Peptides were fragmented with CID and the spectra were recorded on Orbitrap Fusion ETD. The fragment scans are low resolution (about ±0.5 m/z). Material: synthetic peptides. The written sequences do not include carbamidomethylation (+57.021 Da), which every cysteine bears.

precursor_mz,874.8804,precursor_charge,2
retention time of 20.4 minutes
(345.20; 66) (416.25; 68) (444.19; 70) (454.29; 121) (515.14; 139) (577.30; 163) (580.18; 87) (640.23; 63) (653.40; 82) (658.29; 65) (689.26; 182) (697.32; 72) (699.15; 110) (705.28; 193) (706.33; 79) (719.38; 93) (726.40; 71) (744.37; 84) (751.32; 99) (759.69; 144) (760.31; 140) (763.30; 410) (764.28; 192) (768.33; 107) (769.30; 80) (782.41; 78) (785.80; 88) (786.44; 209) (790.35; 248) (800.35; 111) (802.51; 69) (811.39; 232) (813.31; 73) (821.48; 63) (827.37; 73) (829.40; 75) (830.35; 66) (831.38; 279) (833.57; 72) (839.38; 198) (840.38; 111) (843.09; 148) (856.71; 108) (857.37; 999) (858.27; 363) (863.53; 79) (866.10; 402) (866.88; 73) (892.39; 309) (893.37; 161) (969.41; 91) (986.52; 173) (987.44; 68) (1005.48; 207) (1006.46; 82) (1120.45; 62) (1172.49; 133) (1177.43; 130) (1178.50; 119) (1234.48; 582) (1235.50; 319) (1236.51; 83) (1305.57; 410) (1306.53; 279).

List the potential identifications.
#1 TENVAGGDIEGENCGAR	very high, 99%

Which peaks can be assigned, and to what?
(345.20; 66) [b3] (416.25; 68) [a4] (444.19; 70) [b4] (454.29; 121) [n/a] (515.14; 139) [b5] (577.30; 163) [y5] (580.18; 87) [n/a] (640.23; 63) [n/a] (653.40; 82) [y13²⁺] (658.29; 65) [n/a] (689.26; 182) [y6-NH3] (697.32; 72) [n/a] (699.15; 110) [n/a] (705.28; 193) [n/a] (706.33; 79) [y6] (719.38; 93) [n/a] (726.40; 71) [b8-H2O] (744.37; 84) [b8] (751.32; 99) [n/a] (759.69; 144) [n/a] (760.31; 140) [y15²⁺] (763.30; 410) [y7] (764.28; 192) [y7 13C] (768.33; 107) [n/a] (769.30; 80) [n/a] (782.41; 78) [n/a] (785.80; 88) [n/a] (786.44; 209) [n/a] (790.35; 248) [n/a] (800.35; 111) [n/a] (802.51; 69) [n/a] (811.39; 232) [n/a] (813.31; 73) [n/a] (821.48; 63) [n/a] (827.37; 73) [n/a] (829.40; 75) [a9] (830.35; 66) [n/a] (831.38; 279) [n/a] (833.57; 72) [n/a] (839.38; 198) [b9-H2O] (840.38; 111) [n/a] (843.09; 148) [n/a] (856.71; 108) [n/a] (857.37; 999) [b9] (858.27; 363) [b9 13C] (863.53; 79) [n/a] (866.10; 402) [precursor-H2O²⁺] (866.88; 73) [n/a] (892.39; 309) [y8] (893.37; 161) [y8 13C] (969.41; 91) [b10-NH3] (986.52; 173) [b10] (987.44; 68) [n/a] (1005.48; 207) [y9] (1006.46; 82) [y9 13C] (1120.45; 62) [y10] (1172.49; 133) [b12] (1177.43; 130) [y11] (1178.50; 119) [y11 13C] (1234.48; 582) [y12] (1235.50; 319) [y12 13C] (1236.51; 83) [n/a] (1305.57; 410) [y13] (1306.53; 279) [y13 13C].

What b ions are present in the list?
b3, b4, b5, b8, b9, b10 and b12.

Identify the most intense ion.
Peak m/z 857.37 -> b9: the first 9 residues (TENVAGGDI), charge 1+.

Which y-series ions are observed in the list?
y5, y6, y7, y8, y9, y10, y11, y12, y13 and y15.

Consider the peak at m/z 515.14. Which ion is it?
m/z 515.14 is identified as b5, representing the first 5 residues (TENVA), charge 1+.